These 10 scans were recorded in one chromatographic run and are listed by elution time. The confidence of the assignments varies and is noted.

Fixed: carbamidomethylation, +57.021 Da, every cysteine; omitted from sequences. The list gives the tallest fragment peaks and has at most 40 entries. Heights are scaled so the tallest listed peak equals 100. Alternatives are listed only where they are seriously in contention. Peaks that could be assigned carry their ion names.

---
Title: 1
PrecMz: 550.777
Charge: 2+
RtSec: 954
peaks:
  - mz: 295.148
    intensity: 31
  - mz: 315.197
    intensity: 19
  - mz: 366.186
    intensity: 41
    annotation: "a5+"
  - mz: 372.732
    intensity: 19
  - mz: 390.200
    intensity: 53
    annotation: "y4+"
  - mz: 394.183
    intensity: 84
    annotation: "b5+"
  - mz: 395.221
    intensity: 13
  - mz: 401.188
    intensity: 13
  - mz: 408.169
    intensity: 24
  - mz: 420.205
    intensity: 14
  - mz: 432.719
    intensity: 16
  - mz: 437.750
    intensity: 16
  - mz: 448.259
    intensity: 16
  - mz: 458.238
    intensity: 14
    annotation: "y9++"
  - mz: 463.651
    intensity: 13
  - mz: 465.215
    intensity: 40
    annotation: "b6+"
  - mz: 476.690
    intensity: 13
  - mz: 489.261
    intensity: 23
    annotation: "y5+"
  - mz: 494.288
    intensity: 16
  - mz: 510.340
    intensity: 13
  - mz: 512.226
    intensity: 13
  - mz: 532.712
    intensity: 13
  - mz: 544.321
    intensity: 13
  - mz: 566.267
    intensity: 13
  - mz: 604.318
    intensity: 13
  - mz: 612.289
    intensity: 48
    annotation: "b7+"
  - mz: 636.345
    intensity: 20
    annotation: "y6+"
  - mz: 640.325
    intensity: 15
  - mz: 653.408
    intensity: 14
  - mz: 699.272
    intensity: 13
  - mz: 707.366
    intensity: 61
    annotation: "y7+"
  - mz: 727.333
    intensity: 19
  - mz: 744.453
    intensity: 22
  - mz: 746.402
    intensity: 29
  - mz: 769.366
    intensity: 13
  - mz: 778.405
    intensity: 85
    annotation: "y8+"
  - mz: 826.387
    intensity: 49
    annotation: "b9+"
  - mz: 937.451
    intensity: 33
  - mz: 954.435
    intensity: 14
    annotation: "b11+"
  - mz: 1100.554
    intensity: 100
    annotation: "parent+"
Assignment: AGGHAAFVDAGK - 0.99
PTMs: none | Formula: C48H73N15O15 | Theoretical neutral mass: 1099.5411 Da | Matched intensity: 58% | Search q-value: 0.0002 | Protein's organism: Escherichia coli | Neutral mass: 1099.539 Da

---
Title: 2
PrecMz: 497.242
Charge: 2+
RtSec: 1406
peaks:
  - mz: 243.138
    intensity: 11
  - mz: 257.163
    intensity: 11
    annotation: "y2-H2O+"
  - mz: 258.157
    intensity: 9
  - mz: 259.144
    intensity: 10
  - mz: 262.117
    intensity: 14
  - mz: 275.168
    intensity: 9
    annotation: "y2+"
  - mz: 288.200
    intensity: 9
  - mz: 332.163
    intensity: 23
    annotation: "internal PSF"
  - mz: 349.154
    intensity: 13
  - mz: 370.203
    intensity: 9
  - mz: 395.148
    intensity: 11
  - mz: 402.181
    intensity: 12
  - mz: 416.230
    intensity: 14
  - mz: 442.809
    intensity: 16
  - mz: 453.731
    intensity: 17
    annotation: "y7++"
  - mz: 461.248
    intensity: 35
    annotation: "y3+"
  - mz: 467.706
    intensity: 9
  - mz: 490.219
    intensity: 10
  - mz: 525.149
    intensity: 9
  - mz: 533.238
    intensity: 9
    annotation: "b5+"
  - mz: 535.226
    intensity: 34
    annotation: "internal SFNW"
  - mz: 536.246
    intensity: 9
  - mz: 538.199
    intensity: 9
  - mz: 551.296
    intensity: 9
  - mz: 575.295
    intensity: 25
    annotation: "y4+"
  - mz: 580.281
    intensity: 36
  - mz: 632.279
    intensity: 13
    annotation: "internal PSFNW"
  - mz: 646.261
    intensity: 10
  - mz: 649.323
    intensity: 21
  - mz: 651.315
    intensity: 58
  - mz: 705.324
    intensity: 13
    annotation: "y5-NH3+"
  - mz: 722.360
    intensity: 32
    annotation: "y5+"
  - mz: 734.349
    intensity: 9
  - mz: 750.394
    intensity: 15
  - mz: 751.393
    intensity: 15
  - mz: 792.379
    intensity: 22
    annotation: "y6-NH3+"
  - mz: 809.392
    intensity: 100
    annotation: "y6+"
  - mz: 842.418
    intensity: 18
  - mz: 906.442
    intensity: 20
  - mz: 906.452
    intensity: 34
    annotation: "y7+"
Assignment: SPSFNWQK - 0.99
PTMs: none | Formula: C46H64N12O13 | Theoretical neutral mass: 992.4716 Da | Matched intensity: 49% | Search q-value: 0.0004 | Protein's organism: Escherichia coli | Neutral mass: 992.469 Da

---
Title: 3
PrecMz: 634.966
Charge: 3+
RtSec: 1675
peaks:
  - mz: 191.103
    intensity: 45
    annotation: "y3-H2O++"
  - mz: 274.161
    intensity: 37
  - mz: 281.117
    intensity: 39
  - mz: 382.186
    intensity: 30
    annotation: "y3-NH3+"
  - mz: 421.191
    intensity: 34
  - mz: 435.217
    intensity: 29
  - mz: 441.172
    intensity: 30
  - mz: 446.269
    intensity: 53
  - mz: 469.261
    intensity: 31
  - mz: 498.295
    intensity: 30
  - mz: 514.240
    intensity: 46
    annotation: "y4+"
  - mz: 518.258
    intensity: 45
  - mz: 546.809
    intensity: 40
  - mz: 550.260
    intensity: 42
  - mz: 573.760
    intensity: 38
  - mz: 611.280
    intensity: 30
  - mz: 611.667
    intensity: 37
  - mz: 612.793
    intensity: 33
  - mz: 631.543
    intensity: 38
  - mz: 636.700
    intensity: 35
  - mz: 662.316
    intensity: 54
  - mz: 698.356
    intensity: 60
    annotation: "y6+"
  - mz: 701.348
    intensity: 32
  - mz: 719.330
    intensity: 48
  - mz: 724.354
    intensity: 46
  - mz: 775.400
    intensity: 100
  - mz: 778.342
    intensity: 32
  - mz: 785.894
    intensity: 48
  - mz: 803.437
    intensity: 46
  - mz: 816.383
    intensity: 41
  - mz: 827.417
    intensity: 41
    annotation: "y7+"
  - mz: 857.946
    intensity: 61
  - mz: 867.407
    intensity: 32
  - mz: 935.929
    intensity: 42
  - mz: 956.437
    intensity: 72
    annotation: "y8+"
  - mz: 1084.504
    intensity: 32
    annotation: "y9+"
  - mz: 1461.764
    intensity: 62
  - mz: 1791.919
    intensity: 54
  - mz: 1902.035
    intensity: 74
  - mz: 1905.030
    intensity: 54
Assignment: NGVCFLQQEEAIDSHR - 0.90
PTMs: only the fixed ones | Formula: C79H123N25O28S | Theoretical neutral mass: 1901.8690 Da | Matched intensity: 18% | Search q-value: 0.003 | Protein's organism: Escherichia coli | Neutral mass: 1901.876 Da

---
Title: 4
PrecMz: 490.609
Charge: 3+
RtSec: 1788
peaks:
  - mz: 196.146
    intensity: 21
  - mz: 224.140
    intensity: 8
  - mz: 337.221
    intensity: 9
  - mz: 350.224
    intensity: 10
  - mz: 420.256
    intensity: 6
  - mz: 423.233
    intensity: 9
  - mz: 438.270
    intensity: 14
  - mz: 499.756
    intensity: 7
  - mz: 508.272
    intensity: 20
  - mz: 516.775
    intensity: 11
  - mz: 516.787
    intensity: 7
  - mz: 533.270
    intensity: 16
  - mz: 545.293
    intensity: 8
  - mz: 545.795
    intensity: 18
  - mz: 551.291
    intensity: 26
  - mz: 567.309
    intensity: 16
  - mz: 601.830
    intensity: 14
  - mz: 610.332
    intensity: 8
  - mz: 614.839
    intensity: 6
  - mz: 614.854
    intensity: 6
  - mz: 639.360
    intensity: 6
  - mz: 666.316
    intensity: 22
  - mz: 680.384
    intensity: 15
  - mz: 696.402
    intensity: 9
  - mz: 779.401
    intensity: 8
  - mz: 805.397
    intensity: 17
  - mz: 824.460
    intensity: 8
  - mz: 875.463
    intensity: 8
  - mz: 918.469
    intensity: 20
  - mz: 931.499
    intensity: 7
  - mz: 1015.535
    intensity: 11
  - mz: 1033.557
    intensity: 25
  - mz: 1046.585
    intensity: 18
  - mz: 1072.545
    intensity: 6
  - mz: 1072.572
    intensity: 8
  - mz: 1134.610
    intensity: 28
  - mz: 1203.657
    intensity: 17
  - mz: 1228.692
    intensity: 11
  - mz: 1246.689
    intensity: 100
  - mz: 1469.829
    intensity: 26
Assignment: none found
Neutral mass: 1468.805 Da

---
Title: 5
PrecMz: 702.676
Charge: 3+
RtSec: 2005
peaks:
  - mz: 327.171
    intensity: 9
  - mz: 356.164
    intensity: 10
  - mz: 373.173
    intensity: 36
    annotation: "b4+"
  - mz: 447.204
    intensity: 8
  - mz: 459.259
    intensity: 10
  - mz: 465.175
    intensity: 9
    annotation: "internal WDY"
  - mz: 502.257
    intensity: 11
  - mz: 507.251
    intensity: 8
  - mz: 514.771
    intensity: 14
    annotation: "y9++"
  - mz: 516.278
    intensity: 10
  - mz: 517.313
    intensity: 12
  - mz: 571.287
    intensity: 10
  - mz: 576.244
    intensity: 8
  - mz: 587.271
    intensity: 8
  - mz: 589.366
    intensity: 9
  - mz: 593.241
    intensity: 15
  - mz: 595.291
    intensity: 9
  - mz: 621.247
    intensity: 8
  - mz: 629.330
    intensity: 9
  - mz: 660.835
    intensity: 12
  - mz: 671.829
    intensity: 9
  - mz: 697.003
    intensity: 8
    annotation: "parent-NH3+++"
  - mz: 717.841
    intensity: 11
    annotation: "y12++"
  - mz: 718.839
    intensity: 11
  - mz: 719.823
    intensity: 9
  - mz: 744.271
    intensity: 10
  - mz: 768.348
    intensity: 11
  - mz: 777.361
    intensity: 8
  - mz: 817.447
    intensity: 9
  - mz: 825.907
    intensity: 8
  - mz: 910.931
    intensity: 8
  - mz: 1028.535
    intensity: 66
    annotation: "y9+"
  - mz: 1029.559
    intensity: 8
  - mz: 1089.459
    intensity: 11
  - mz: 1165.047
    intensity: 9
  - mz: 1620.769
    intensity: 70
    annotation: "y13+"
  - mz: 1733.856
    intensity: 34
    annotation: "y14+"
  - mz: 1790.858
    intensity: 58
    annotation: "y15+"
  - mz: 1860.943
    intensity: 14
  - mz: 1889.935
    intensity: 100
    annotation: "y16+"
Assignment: SEVGIWDYQPDEVVEKGR - 0.80
Neutral mass: 2105.006 Da

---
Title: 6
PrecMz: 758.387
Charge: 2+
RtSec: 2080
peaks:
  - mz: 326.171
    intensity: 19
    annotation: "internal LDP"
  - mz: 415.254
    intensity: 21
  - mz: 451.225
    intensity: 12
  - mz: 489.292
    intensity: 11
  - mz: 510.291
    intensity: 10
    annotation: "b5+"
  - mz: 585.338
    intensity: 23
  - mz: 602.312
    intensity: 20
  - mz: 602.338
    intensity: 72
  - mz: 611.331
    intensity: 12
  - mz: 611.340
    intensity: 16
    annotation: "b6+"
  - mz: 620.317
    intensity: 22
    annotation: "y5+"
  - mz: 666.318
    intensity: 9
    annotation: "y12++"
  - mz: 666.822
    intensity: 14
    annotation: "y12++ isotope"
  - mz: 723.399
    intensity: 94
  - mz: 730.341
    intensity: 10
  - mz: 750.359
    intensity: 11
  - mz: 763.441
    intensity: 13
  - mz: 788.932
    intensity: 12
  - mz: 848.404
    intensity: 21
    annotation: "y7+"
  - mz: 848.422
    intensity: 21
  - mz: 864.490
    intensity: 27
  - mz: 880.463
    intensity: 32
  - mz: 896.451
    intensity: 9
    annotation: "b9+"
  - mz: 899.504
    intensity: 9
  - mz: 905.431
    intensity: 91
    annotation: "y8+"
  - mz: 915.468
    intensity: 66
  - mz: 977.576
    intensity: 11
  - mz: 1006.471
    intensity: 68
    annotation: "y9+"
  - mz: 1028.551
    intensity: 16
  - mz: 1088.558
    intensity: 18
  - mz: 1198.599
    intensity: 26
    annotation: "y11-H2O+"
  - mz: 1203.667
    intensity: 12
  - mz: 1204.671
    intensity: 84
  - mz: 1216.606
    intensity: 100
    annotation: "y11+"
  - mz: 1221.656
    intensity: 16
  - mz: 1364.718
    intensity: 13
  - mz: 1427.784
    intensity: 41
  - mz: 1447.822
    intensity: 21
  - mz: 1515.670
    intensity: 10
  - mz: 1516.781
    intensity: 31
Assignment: ALDPLTGPMPYQGR - 0.90
PTMs: none | Formula: C67H106N18O20S | Theoretical neutral mass: 1514.7551 Da | Matched intensity: 35% | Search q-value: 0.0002 | Protein's organism: Escherichia coli | Neutral mass: 1514.759 Da

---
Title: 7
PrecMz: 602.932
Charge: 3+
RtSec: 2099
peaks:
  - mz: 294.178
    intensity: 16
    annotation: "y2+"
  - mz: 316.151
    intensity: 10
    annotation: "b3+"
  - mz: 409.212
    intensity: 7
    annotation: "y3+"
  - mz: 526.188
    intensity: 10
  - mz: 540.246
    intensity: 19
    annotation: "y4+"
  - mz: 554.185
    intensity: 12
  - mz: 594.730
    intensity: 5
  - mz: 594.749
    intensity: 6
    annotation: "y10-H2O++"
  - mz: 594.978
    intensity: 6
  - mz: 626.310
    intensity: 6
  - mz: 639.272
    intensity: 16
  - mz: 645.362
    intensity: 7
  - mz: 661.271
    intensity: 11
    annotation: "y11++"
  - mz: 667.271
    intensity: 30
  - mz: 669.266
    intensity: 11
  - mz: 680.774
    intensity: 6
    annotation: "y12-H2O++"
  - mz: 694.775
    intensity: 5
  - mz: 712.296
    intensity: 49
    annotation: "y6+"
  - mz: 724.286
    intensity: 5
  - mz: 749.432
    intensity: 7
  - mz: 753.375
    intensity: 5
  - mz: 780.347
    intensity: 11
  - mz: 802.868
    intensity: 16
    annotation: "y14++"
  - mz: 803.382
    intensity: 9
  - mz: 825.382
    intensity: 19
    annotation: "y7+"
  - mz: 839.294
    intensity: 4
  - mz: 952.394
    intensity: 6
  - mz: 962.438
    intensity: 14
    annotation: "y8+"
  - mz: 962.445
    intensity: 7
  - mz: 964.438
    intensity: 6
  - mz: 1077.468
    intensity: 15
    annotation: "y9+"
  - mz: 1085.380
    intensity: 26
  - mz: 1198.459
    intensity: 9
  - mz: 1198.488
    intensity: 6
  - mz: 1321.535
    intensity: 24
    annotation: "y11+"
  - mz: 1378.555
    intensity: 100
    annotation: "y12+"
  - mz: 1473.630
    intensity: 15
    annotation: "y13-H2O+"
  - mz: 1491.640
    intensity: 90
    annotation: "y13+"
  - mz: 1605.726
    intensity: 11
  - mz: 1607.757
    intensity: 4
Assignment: SDILGDEDHLGDMDFK - 0.99
PTMs: none | Formula: C76H115N19O30S | Theoretical neutral mass: 1805.7778 Da | Matched intensity: 65% | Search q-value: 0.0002 | Protein's organism: Escherichia coli | Neutral mass: 1805.774 Da

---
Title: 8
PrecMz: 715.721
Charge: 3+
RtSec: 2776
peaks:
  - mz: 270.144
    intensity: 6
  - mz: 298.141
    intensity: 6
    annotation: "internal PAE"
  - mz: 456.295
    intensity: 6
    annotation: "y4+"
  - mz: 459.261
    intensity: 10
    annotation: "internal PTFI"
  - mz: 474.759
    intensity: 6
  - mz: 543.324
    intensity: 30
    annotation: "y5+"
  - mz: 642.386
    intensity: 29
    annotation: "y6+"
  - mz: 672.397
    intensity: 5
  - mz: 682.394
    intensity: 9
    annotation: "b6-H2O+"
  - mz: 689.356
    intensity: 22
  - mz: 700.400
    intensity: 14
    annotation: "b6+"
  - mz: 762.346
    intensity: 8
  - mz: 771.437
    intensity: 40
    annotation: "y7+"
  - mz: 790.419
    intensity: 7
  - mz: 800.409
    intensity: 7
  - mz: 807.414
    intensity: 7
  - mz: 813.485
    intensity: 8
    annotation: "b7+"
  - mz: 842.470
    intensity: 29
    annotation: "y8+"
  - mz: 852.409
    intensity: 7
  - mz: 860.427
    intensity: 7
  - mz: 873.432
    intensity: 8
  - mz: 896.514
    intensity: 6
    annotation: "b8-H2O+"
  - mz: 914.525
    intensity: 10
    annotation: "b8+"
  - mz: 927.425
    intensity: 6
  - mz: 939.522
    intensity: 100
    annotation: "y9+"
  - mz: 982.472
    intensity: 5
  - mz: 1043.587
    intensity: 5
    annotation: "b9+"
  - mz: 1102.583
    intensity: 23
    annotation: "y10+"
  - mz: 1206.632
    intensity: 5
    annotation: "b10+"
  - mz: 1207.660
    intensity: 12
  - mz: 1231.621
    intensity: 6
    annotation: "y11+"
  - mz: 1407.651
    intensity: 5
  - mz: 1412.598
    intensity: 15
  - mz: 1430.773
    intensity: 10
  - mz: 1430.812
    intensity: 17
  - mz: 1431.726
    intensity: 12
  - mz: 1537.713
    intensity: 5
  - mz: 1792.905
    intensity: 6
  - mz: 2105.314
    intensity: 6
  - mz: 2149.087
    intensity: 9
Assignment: LIQPTFITEYPAEVSPLAR - 0.99
PTMs: none | Formula: C100H157N23O29 | Theoretical neutral mass: 2144.1518 Da | Matched intensity: 63% | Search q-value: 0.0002 | Neutral mass: 2144.141 Da

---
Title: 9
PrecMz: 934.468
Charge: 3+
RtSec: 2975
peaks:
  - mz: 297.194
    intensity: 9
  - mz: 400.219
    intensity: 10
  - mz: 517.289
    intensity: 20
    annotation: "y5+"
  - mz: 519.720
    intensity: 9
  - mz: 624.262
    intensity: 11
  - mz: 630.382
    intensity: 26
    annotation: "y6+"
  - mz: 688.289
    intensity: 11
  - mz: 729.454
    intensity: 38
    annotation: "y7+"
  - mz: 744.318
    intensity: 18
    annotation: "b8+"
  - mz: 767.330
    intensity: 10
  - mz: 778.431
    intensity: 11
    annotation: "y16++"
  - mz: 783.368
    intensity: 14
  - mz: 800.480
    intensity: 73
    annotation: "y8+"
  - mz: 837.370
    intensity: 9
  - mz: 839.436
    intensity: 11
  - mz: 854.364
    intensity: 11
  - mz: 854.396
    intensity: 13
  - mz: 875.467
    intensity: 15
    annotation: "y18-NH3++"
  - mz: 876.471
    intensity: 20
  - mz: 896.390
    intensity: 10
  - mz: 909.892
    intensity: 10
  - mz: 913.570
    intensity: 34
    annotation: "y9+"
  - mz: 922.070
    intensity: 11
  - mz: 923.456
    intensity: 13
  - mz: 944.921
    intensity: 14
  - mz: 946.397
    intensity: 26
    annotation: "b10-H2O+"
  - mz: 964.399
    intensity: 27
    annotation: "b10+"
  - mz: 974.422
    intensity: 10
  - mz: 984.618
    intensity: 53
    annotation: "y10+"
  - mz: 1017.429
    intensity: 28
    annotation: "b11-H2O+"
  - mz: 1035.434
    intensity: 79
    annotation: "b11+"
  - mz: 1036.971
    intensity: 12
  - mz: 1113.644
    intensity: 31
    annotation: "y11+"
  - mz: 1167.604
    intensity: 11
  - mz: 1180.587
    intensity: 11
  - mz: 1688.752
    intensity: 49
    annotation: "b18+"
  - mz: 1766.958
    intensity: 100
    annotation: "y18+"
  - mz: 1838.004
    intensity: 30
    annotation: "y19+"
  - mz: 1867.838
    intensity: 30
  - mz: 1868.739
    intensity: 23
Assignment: NTAVGDEGGYAPNLGSNAEALAVIAEAVK - 0.90
PTMs: none | Formula: C120H193N33O44 | Theoretical neutral mass: 2800.3879 Da | Matched intensity: 69% | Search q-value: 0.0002 | Protein's organism: Escherichia coli | Neutral mass: 2800.382 Da

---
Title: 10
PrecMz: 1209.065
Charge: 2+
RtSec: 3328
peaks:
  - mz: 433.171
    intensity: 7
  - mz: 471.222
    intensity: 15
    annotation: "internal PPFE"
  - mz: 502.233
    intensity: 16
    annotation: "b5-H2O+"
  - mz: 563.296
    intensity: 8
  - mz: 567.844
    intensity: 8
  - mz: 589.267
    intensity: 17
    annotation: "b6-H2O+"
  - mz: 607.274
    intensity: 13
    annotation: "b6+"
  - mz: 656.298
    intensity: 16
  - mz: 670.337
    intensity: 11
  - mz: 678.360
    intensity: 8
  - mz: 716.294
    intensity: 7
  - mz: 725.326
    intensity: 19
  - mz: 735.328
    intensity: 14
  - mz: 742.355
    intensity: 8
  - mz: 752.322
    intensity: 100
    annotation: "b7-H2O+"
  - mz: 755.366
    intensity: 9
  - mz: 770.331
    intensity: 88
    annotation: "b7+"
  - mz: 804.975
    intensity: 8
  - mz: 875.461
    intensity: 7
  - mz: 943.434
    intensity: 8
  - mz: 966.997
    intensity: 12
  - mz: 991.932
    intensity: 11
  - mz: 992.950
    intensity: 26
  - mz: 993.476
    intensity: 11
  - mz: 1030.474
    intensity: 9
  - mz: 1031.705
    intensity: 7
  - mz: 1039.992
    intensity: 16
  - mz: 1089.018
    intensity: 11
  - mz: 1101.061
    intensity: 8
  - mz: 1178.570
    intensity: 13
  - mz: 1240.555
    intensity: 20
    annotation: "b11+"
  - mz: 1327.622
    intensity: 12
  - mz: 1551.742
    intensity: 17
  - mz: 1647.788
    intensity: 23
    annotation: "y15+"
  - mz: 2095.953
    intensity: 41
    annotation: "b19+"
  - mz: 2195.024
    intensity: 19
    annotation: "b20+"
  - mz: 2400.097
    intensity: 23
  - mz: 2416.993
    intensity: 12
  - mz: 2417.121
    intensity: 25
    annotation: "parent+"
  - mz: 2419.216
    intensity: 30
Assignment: FATEASYPPFESIDANNQIVGF - 0.60
Neutral mass: 2416.115 Da

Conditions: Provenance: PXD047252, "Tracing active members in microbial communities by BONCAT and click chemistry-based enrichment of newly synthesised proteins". Species listed for the study: Saccharomyces cerevisiae and Escherichia coli str. K-12 substr. W3110. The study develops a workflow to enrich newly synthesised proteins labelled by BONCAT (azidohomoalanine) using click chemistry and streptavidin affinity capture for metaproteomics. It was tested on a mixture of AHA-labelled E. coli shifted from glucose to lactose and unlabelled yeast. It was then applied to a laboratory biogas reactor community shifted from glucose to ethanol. Ball-mill lysis, acetone or methanol/chloroform protein extraction, click-chemistry biotin tagging, enrichment on amino acid-blocked streptavidin beads with DTT elution, FASP tryptic digestion; nanoLC timsTOF Pro in PASEF mode. Recorded for this sample: extract: newly synthesised protein eluate (amino acid-blocked streptavidin beads). Proteins were cut into peptides with trypsin. Instrument | Bruker Daltonics timsTOF series.